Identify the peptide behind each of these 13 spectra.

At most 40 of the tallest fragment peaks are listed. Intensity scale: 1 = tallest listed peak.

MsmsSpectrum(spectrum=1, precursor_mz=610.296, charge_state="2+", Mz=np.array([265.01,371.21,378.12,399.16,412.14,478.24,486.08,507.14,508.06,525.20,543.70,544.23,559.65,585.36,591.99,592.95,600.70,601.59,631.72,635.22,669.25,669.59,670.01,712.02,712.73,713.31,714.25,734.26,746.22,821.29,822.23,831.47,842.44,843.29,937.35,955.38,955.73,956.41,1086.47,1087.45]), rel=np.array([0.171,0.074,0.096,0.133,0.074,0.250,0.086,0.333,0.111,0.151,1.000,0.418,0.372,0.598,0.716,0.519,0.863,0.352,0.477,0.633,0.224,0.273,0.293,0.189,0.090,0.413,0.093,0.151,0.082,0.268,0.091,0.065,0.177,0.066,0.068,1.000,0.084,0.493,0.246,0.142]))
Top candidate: LDGLSVQELMD 0.99
Peak assignments: 265.01 is y2 | 371.21 is a4 | 378.12 is y3 | 399.16 is b4 | 486.08 is b5 | 507.14 is y4 | 508.06 is y4 isotope | 585.36 is b6 | 635.22 is y5 | 713.31 is b7 | 714.25 is b7 isotope | 734.26 is y6 | 821.29 is y7 | 822.23 is y7 isotope | 842.44 is b8 | 843.29 is b8 isotope | 937.35 is b9-H2O | 955.38 is b9 | 1086.47 is b10 | 1087.45 is b10 isotope

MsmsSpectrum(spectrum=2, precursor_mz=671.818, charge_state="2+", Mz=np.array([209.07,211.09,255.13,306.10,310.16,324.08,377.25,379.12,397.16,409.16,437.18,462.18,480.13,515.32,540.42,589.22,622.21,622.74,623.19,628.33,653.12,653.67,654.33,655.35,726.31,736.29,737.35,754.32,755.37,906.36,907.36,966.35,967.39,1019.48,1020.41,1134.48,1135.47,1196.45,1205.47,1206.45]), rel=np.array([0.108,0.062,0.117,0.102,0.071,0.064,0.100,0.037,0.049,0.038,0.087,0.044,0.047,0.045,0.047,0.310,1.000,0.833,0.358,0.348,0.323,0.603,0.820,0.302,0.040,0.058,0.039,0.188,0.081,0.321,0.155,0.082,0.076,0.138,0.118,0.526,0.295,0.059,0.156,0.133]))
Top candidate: HADICTLPDTEK 0.90
Peak assignments: 209.07 is b2 | 306.10 is b3-H2O | 324.08 is b3 | 377.25 is y3 | 409.16 is a4 | 437.18 is b4 | 589.22 is y5 | 726.31 is a7 | 736.29 is b7-H2O | 754.32 is b7 | 755.37 is b7 isotope | 906.36 is y8 | 907.36 is y8 isotope | 966.35 is b9 | 1019.48 is y9 | 1134.48 is y10 | 1135.47 is y10 isotope | 1196.45 is b11 | 1205.47 is y11 | 1206.45 is y11 isotope

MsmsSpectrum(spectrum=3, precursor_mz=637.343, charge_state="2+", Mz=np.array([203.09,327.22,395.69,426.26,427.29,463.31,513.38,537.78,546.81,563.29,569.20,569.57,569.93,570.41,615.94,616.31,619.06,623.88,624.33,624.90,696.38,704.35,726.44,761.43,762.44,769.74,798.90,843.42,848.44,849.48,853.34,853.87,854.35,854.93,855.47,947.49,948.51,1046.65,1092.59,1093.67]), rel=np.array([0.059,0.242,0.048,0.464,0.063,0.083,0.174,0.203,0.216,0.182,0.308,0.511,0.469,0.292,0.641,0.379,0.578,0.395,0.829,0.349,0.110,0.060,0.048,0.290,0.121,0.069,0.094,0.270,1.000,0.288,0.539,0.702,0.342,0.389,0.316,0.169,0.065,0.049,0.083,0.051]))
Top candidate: NLVVSGPPQSLY 0.99
Peak assignments: 327.22 is b3 | 426.26 is b4 | 427.29 is b4 isotope | 513.38 is b5 | 704.35 is y6 | 761.43 is y7 | 762.44 is y7 isotope | 848.44 is y8 | 849.48 is y8 isotope | 947.49 is y9 | 948.51 is y9 isotope | 1046.65 is y10 | 1092.59 is b11 | 1093.67 is b11 isotope

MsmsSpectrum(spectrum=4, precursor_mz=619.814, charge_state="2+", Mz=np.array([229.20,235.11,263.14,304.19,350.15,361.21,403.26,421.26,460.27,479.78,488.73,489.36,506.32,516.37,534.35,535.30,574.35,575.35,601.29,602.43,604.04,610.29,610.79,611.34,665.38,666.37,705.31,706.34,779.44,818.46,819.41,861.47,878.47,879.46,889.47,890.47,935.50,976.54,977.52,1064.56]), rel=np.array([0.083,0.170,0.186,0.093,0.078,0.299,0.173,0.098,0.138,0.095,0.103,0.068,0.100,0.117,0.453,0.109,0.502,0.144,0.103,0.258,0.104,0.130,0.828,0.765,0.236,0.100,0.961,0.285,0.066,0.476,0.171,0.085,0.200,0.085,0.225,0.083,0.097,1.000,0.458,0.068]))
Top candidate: VYSAIMNVGER 0.99
Peak assignments: 235.11 is a2 | 263.14 is b2 | 304.19 is y2 | 350.15 is b3 | 361.21 is y3 | 403.26 is b4-H2O | 421.26 is b4 | 460.27 is y4 | 479.78 is y9-H2O++ | 488.73 is y9++ | 506.32 is a5 | 516.37 is b5-H2O | 534.35 is b5 | 535.30 is b5 isotope | 574.35 is y5 | 575.35 is y5 isotope | 610.79 is prec-H2O++ | 665.38 is b6 | 666.37 is b6 isotope | 705.31 is y6 | 706.34 is y6 isotope | 779.44 is b7 | 818.46 is y7 | 819.41 is y7 isotope | 861.47 is b8-NH3 | 878.47 is b8 | 879.46 is b8 isotope | 889.47 is y8 | 890.47 is y8 isotope | 935.50 is b9 | 976.54 is y9 | 977.52 is y9 isotope | 1064.56 is b10

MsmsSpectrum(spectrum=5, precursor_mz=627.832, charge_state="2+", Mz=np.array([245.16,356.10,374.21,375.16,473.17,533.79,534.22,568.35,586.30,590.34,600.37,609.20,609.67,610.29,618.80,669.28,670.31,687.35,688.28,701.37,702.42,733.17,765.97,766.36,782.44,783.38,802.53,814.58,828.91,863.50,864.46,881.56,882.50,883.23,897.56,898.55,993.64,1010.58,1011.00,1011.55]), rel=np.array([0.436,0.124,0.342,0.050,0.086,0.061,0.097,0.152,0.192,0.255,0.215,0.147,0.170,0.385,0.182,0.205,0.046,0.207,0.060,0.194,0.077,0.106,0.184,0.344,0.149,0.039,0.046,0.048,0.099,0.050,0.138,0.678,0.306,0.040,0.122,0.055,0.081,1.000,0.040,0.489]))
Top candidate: VNGSPITLVEPE 0.99
Peak assignments: 245.16 is y2 | 356.10 is y3-H2O | 374.21 is y3 | 375.16 is y3 isotope | 473.17 is y4 | 568.35 is b6 | 586.30 is y5 | 618.80 is prec-H2O++ | 669.28 is b7 or y6-H2O | 687.35 is y6 | 688.28 is y6 isotope | 782.44 is b8 | 783.38 is b8 isotope | 863.50 is b9-H2O | 864.46 is b9-NH3 | 881.56 is b9 | 882.50 is b9 isotope | 897.56 is y8 | 898.55 is y8 isotope | 993.64 is b10-NH3 | 1010.58 is b10

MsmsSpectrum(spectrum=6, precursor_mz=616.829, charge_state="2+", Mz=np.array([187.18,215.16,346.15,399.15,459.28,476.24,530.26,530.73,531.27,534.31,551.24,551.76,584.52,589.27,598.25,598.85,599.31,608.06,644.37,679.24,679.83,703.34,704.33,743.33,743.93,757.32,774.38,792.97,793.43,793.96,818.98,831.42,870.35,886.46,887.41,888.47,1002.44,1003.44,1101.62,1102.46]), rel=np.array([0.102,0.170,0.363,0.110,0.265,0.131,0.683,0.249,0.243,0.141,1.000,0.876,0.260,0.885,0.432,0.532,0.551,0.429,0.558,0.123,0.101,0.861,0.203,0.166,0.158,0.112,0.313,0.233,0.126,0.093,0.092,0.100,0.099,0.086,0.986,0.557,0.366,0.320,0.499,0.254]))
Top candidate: TELWNLIDTK 0.99
Peak assignments: 459.28 is y4-NH3 | 476.24 is y4 | 530.26 is b4 | 589.27 is y5 | 608.06 is prec-H2O++ | 644.37 is b5 | 703.34 is y6 | 704.33 is y6 isotope | 757.32 is b6 | 870.35 is b7 | 1002.44 is y8

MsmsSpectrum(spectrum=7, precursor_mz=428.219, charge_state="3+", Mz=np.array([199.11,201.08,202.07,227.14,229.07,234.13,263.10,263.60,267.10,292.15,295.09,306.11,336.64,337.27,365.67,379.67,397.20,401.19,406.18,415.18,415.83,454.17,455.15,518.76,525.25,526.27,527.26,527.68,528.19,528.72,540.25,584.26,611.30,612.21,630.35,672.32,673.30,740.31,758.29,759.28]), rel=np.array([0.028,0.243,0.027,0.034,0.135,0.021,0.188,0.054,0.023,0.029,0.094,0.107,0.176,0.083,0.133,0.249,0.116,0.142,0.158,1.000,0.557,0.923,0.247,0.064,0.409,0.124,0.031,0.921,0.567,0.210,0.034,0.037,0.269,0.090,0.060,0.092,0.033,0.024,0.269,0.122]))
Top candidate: DLRPEFAGYSK 0.99
Peak assignments: 199.11 is y3++ | 201.08 is a2 | 229.07 is b2 | 234.13 is y2 | 263.10 is y5++ | 306.11 is b5++ | 336.64 is y6++ | 379.67 is b6++ | 397.20 is y3 | 401.19 is y7++ | 406.18 is b7-H2O++ | 415.18 is b7++ | 454.17 is y4 | 455.15 is y4 isotope | 518.76 is y9-H2O++ | 525.25 is y5 or b9++ | 527.68 is y9++ | 584.26 is y10++ | 611.30 is b5 | 612.21 is b5 isotope | 672.32 is y6 | 673.30 is y6 isotope | 740.31 is b6-H2O | 758.29 is b6 | 759.28 is b6 isotope

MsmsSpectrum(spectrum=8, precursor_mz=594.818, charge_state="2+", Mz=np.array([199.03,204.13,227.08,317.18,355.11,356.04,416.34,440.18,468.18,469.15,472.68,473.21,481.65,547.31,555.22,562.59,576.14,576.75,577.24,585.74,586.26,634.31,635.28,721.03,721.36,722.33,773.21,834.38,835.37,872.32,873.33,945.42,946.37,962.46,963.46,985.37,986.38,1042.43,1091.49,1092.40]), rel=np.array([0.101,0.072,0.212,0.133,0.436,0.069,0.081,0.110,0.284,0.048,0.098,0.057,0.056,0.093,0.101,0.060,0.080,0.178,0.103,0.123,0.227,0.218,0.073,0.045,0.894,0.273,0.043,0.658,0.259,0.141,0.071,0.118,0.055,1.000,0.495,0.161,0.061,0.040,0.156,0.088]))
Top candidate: PEQISSMVLGK 0.99
Peak assignments: 199.03 is a2 | 204.13 is y2 | 227.08 is b2 | 317.18 is y3 | 355.11 is b3 | 356.04 is b3 isotope | 416.34 is y4 | 440.18 is a4 | 468.18 is b4 | 469.15 is b4 isotope | 472.68 is y9-H2O++ | 481.65 is y9++ | 547.31 is y5 | 555.22 is b5 | 585.74 is prec-H2O++ | 634.31 is y6 | 635.28 is y6 isotope | 721.36 is y7 | 722.33 is y7 isotope | 773.21 is b7 | 834.38 is y8 | 835.37 is y8 isotope | 872.32 is b8 | 873.33 is b8 isotope | 945.42 is y9-NH3 | 946.37 is y9-NH3 isotope | 962.46 is y9 | 963.46 is y9 isotope | 985.37 is b9 | 986.38 is b9 isotope | 1042.43 is b10 | 1091.49 is y10 | 1092.40 is y10 isotope

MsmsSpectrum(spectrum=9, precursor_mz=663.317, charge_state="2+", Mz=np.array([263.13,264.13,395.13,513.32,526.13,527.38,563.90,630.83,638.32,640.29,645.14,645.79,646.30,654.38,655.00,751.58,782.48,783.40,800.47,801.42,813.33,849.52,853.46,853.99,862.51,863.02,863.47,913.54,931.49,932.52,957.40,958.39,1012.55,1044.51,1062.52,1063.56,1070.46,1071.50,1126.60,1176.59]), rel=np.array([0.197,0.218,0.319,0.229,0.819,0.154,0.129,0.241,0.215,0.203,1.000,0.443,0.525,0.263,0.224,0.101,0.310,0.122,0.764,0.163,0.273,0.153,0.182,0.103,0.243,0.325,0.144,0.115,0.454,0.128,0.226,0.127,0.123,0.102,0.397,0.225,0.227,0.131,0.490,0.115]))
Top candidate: ALALGSSTVMMGGM 0.99
Peak assignments: 264.13 is y3 | 395.13 is y4 | 513.32 is b6 | 526.13 is y5 | 654.38 is prec-H2O++ | 782.48 is b9-H2O | 783.40 is b9-H2O isotope | 800.47 is b9 | 801.42 is b9 isotope | 813.33 is y8 | 913.54 is b10-H2O | 931.49 is b10 | 932.52 is b10 isotope | 957.40 is y10 | 958.39 is y10 isotope | 1044.51 is b11-H2O | 1062.52 is b11 | 1063.56 is b11 isotope | 1070.46 is y11 | 1071.50 is y11 isotope | 1176.59 is b13

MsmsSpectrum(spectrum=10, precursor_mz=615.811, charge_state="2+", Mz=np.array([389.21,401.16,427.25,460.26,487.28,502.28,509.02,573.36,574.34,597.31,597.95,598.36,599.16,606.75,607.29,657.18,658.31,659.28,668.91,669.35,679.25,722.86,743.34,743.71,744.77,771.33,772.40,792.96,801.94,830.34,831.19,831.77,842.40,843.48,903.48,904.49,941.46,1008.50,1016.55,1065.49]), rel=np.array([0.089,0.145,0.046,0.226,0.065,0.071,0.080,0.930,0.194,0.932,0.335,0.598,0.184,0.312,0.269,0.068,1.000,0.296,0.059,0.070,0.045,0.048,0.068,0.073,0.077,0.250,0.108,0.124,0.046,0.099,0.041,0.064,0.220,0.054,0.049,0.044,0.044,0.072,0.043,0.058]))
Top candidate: AAFVAIGNTYGF 0.99
Peak assignments: 389.21 is b4 | 460.26 is b5 | 487.28 is y4 | 573.36 is b6 | 574.34 is b6 isotope | 606.75 is prec-H2O++ | 658.31 is y6 | 659.28 is y6 isotope | 771.33 is y7 | 772.40 is y7 isotope | 842.40 is y8 | 843.48 is y8 isotope | 941.46 is y9 | 1008.50 is b10 | 1065.49 is b11

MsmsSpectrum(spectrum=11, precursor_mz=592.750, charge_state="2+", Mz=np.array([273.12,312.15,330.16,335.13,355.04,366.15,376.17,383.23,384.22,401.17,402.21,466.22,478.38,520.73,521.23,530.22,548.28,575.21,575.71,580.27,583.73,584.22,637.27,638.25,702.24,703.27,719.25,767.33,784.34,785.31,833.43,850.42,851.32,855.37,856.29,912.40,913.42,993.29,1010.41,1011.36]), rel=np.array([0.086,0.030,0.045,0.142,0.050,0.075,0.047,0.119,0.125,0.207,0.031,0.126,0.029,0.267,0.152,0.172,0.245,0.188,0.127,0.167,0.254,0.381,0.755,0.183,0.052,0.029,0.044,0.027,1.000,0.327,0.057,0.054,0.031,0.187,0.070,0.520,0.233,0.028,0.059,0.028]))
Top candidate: SGQGAFGNMCRG 0.90
Peak assignments: 273.12 is b3 | 312.15 is b4-H2O | 330.16 is b4 | 335.13 is y3 | 383.23 is b5-H2O | 384.22 is b5-NH3 | 401.17 is b5 | 402.21 is b5 isotope | 466.22 is y4 | 520.73 is y10++ | 530.22 is b6-H2O | 548.28 is b6 | 580.27 is y5 | 584.22 is prec-H2O++ | 637.27 is y6 | 638.25 is y6 isotope | 702.24 is b8-NH3 | 703.27 is b8-NH3 isotope | 719.25 is b8 | 767.33 is y7-NH3 | 784.34 is y7 | 785.31 is y7 isotope | 833.43 is b9-NH3 | 850.42 is b9 | 851.32 is b9 isotope | 855.37 is y8 | 856.29 is y8 isotope | 912.40 is y9 | 913.42 is y9 isotope

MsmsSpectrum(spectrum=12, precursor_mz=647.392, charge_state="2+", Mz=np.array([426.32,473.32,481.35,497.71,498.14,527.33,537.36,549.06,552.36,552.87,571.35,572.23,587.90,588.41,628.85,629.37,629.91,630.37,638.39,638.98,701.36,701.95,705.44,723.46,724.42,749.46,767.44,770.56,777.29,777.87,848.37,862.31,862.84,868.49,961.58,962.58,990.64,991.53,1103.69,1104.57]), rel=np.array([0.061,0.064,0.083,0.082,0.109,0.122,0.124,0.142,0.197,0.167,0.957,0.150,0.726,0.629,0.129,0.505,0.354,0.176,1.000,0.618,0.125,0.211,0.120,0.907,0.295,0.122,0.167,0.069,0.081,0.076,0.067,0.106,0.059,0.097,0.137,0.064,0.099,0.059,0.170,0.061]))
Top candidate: ILAQTPVPGLLAT 0.90
Peak assignments: 426.32 is b4 | 527.33 is b5 | 571.35 is y6 | 572.23 is y6 isotope | 638.39 is prec-H2O++ | 705.44 is b7-H2O | 723.46 is b7 | 724.42 is b7 isotope | 749.46 is y8-H2O | 767.44 is y8 | 868.49 is y9 | 990.64 is b10 | 991.53 is b10 isotope | 1103.69 is b11 | 1104.57 is b11 isotope

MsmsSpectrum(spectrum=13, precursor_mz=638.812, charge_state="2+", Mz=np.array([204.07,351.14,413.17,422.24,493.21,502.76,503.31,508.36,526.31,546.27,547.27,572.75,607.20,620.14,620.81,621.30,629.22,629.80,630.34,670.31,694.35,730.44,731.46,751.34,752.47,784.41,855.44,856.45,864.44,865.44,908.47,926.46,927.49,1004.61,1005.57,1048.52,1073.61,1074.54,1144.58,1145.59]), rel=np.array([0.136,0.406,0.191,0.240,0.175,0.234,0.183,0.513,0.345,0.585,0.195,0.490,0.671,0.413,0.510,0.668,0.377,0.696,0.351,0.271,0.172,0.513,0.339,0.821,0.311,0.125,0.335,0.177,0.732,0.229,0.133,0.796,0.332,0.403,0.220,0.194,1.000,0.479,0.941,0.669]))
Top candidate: DLPSLGSNAAFAN 0.99
Peak assignments: 204.07 is y2 | 351.14 is y3 | 413.17 is b4 | 422.24 is y4 | 493.21 is y5 | 508.36 is b5-H2O | 526.31 is b5 | 607.20 is y6 | 629.80 is prec-H2O++ | 670.31 is b7 | 694.35 is y7 | 751.34 is y8 | 752.47 is y8 isotope | 784.41 is b8 | 855.44 is b9 | 856.45 is b9 isotope | 864.44 is y9 | 865.44 is y9 isotope | 908.47 is b10-H2O | 926.46 is b10 | 927.49 is b10 isotope | 1048.52 is y11 | 1073.61 is b11 | 1074.54 is b11 isotope | 1144.58 is b12 | 1145.59 is b12 isotope

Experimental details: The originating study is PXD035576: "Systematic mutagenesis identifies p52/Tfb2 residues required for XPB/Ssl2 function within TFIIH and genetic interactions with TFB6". Taxon: Saccharomyces cerevisiae. Protein cleavage by trypsin. Mass spectrometer: Orbitrap Eclipse. Low-resolution MS/MS; allow 0.5 m/z on fragment masses.